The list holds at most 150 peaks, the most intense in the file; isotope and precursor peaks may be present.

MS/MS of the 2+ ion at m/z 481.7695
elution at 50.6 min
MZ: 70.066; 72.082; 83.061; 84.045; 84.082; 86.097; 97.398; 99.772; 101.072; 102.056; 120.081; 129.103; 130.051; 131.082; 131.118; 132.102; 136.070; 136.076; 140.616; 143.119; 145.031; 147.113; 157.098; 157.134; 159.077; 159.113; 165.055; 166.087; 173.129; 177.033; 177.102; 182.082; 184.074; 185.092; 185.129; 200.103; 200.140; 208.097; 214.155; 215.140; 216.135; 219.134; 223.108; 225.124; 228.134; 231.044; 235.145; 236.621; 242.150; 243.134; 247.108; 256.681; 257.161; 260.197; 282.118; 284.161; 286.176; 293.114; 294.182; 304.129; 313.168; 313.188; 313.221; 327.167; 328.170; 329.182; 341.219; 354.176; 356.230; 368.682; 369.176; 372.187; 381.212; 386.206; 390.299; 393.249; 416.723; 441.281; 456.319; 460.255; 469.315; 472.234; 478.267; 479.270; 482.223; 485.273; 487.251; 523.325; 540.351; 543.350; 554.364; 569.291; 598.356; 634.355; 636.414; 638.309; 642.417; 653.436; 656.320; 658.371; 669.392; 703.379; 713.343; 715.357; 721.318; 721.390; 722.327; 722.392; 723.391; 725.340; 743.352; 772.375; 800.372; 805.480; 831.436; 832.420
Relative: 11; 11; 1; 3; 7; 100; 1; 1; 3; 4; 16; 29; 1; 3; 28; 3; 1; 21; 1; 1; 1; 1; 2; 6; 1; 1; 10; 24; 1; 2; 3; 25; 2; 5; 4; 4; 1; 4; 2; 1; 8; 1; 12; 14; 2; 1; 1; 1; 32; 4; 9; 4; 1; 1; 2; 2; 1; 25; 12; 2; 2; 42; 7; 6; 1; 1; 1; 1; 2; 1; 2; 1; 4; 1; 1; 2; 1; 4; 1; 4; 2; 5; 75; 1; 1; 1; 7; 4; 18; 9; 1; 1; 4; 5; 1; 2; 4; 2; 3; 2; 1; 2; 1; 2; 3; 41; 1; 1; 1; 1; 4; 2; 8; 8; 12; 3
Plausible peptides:
* LQSGVPSKF - 99%
Modified residues: none; Elemental formula: C44H71N11O13; Theoretical neutral mass: 961.5233 Da; Precursor mass error: +1.2 ppm; Bonds covered: 7 of 8; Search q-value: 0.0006; Source protein: Immunoglobulin kappa variable 1-16 (IGKV1-16, P04430); Neutral mass: 961.524 Da; Stretches of unproven order: L1-Q2
Fragment matches: 70.07 [immonium P], 72.08 [immonium V], 84.05 [immonium Q-17], 84.08 [immonium K-17], 86.10 [immonium L/I], 101.07 [immonium Q], 120.08 [immonium F], 129.10 [int(GV-28)], 157.10 [int(GV)], 166.09 [y1], 185.09 [int(PS)], 214.16 [a2], 216.14 [int(SK)], 225.12 [b2-17], 242.15 [b2], 284.16 [int(VPS)], 294.18 [y2], 313.19 [int(PSK)], 329.18 [b3], 369.18 [b4-17], 372.19 [int(QSGV)], 381.21 [y3], 386.21 [b4], 460.26 [y4-18], 478.27 [y4], 479.27 [y4 13C], 485.27 [b5], 634.36 [y6], 703.38 [y7-18], 721.39 [y7], 722.39 [y7 13C], 831.44 [y8-18], 832.42 [y8-17]

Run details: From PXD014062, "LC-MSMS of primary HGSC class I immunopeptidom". Organism of origin: Homo sapiens. Survey of the MHC class I immunopeptidome of primary high-grade serous ovarian cancer tumors to find tumor-specific antigens, including those from non-exonic and aberrantly expressed sequences. Each tumor was analysed separately, with some tumors injected twice; there are no treatment or control groups. Recorded for this sample: material: ovarian tumor tissue; clinical group: high-grade serous ovarian carcinoma; extract: MHC class I immunoprecipitated peptides (W6/32). Take into account that no protease digestion was applied to these peptides. The mass spectrometer was Q Exactive HF.